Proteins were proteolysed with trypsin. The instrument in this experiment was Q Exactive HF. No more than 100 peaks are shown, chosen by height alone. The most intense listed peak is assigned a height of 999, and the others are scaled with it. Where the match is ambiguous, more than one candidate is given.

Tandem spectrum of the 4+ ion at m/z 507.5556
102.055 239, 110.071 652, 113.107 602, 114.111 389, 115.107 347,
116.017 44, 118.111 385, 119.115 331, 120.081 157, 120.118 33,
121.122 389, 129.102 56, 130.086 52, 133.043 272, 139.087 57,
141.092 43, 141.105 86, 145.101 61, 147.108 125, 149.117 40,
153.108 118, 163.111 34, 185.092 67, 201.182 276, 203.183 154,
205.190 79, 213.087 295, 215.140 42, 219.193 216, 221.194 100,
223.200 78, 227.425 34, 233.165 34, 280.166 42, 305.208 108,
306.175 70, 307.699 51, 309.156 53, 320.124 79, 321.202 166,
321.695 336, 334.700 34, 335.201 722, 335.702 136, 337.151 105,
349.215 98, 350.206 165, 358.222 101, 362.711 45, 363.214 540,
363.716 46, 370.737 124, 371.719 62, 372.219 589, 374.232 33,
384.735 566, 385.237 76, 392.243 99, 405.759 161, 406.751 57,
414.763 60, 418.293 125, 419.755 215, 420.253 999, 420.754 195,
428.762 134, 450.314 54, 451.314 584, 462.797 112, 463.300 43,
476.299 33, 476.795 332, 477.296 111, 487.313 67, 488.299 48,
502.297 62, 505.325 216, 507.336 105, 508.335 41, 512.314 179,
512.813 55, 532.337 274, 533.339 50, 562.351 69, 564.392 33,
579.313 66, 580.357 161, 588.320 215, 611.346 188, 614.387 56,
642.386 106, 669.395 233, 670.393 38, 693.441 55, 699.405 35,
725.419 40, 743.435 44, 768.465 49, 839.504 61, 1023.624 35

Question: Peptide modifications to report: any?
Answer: Yes. Modification(s): an iTRAQ 8-plex tag on the N-terminus and an iTRAQ 8-plex tag on K13.

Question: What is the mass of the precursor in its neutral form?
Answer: Evaluating 4 × (m/z − 1.00728) gives 2026.193 Da.

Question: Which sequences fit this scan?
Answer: [iTRAQ8plex]-LNHVAIAVPDLEK[iTRAQ8plex] - 0.99

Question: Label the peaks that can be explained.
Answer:
451.314  y1
580.357  y2
693.441  y3
418.293  b1
532.337  b2
669.395  b3
335.201  b3++
768.465  b4
384.735  b4++
839.504  b5
420.253  b5++
476.795  b6++
1023.624  b7
512.314  b7++
562.351  y2-H2O
102.055  imm. E
110.071  imm. H
305.208  intact tag
113.107  tag reporter
114.111  tag reporter
115.107  tag reporter
118.111  tag reporter
119.115  tag reporter
120.118  tag reporter
121.122  tag reporter
335.702  b3++ isotope
385.237  b4++ isotope
420.754  b5++ isotope
477.296  b6++ isotope
512.813  b7++ isotope
533.339  b2 isotope
670.393  b3 isotope

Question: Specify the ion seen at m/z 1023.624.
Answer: You are looking at b7 at m/z 1023.624, which corresponds to the first 7 residues (LNHVAIA), charge 1+.

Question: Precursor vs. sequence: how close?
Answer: Expected m/z 507.5582; deviation -5.1 ppm.

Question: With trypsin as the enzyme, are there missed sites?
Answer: The peptide contains none.